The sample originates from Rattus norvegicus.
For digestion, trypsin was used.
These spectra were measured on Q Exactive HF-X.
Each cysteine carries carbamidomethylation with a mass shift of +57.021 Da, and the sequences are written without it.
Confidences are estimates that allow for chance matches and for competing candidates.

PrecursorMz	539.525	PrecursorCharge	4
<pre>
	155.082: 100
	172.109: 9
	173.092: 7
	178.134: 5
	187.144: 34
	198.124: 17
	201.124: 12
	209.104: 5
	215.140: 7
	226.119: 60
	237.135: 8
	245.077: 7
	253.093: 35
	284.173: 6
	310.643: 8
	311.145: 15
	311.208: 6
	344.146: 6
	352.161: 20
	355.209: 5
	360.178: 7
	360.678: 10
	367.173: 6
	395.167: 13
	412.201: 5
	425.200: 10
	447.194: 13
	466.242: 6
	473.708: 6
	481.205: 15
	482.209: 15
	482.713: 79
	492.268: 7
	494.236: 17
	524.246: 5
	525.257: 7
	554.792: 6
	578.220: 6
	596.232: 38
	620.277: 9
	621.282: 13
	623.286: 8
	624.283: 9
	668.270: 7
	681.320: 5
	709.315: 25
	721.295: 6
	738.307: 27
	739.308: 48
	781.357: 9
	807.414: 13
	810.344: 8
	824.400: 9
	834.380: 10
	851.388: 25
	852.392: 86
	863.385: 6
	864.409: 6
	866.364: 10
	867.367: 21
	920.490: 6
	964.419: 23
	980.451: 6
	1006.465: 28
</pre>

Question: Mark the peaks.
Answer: {"y2 +HK": 284.173, "y3 +A": 355.209, "y4 +H": 492.268, "y7 +SDL": 807.414, "y8 +L": 920.490, "y10++ +ST": 554.792, "b2 +DH": 253.093, "b3 +V": 352.161, "b4 +E": 481.205, "b5 +D": 596.232, "b6 +L": 709.315, "b8 +PG": 863.385, "b5-H2O": 578.220, "a6": 681.320}

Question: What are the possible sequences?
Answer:
  DHVEDLPGALSTLSDLHAHK - 0.99

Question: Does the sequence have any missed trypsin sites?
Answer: No missed cleavages.

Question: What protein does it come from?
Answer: Hemoglobin subunit alpha-1/2 (Hba1, P01946), residues 72 to 91 (shared; other genes: 4).

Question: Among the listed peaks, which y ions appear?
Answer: y2, y3, y4, y7, y8 and y10.